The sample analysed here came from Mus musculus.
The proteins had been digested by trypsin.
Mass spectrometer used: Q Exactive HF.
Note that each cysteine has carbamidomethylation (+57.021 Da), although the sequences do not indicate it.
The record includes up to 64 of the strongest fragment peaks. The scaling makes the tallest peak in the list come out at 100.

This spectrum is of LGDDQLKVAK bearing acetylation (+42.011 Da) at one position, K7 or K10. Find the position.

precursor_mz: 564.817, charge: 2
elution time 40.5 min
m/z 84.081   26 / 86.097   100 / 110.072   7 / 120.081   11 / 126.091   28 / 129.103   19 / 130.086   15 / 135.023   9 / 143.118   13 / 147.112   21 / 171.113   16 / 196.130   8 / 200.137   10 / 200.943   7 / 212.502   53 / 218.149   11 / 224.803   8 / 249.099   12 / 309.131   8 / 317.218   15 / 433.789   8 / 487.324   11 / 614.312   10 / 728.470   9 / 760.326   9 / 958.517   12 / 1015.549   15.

A fit to y1 at 147.112, y2 at 218.149 and y3 at 317.218 is obtained with K7 and not with K10. Result: site K7, LGDDQLK[+42.0106]VAK.

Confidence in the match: 99%
Labelled peaks: 84.081 [imm K-NH3], 86.097 [imm L/I], 126.091 [imm K(ac)-NH3], 129.103 [y1-H2O], 130.086 [y1-NH3], 143.118 [a2], 147.112 [y1], 171.113 [b2], 200.137 [y2-H2O], 218.149 [y2], 317.218 [y3], 487.324 [y4], 728.470 [y6], 958.517 [y8], 1015.549 [y9]